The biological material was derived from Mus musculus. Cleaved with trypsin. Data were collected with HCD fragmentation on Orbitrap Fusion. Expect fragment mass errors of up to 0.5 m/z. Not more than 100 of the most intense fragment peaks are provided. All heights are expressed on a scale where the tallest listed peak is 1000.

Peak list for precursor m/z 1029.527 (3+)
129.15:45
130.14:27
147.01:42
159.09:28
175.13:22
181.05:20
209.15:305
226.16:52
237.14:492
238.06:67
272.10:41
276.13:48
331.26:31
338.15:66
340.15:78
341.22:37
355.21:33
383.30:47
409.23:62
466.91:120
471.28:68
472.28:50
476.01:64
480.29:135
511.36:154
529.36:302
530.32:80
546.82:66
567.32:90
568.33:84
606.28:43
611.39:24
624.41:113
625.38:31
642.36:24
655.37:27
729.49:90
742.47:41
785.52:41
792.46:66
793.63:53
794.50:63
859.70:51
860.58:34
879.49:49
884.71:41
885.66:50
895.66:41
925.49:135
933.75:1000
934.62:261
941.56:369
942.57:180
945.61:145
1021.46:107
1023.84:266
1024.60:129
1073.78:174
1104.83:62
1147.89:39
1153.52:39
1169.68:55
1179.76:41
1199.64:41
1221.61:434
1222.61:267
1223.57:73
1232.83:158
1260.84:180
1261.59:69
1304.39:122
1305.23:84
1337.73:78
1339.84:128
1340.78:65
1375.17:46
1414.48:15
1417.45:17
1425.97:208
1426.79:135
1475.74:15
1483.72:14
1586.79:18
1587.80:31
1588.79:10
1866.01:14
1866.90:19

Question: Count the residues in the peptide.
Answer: It contains 32 residues.

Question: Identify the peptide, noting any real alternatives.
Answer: HVTAASGPASAAAEPPSTGKEIDPDSIPTAIK [confident]

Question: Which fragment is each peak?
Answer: 933.75 = y18++, 237.14 = b2, 1221.61 = b14, 941.56 = y9, 209.15 = a2, 529.36 = y5, 1222.61 = b14 isotope, 1023.84 = parent-H2O+++, 1425.97 = y30++, 942.57 = y9 isotope, 1260.84 = y26++, 1073.78 = b23++, 511.36 = y5-H2O or b12++, 1426.79 = y13, 480.29 = b5, 1339.84 = y28++, 1304.39 = y27++, 466.91 = b11-H2O++, 624.41 = b7 or y6-H2O, 1021.46 = b12, 729.49 = y7, 567.32 = b6, 530.32 = y5 isotope, 471.28 = y9++, 546.82 = b13++, 792.46 = b9, 338.15 = b3, 476.01 = b11++, 409.23 = b4, 1104.83 = y22++, 1169.68 = y11, 879.49 = b10, 1375.17 = y29++, 129.15 = y1-H2O, 606.28 = b7-H2O, 147.01 = y1, 1179.76 = b25++, 331.26 = y3, 611.39 = b14++, 642.36 = y6, 1866.90 = y18 isotope, 1866.01 = y18

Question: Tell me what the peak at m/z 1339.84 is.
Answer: m/z 1339.84 is due to y28++, that is, the last 28 residues (ASGPASAAAEPPSTGKEIDPDSIPTAIK), charge 2+.

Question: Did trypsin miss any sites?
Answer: Yes: after K20 (1 in all).

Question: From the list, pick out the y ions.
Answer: y1, y3, y5, y6, y7, y9, y11, y13, y18, y22, y26, y27, y28, y29 and y30.